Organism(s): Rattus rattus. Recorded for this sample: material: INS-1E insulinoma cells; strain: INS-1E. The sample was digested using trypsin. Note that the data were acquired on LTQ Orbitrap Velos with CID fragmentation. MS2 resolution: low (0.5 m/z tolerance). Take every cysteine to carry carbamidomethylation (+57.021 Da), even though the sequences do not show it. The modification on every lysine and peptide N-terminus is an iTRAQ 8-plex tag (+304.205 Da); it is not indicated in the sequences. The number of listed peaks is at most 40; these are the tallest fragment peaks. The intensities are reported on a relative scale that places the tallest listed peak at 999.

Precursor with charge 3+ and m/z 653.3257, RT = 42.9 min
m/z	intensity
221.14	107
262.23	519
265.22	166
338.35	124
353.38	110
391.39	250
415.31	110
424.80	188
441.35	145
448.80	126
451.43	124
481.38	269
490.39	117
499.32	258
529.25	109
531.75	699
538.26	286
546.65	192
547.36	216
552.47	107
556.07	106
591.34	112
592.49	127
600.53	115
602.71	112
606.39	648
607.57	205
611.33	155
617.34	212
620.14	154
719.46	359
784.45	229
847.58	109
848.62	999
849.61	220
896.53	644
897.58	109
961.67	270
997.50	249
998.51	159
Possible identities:
* SDVLELTDENFESR, almost certain, 99%
Modified residues: only the fixed ones
Elemental formula: C76[13C]7H132N21[15N]O32
Precursor mass error: -1.6 ppm
Bonds covered: 7 of 13
Measured neutral mass: 1956.955 Da
Specificity: one end was not made by the enzyme
Order not fixed by the main ion series: S1-V3, D8-N10, F11-E12, S13-R14
Fragment annotation: y2 (262.23), y3 or y6^2 (391.39), y7^2 (448.80), y8^2 (499.32), b7^2 (531.75), y4 (538.26), y9^2 (556.07), b3 (606.39), b3 13C (607.57), y10-18^2 (611.33), b4 (719.46), b5 (848.62), b5 13C (849.61), y7 (896.53), y7 13C (897.58), b6 (961.67), y8 (997.50), y8 13C (998.51)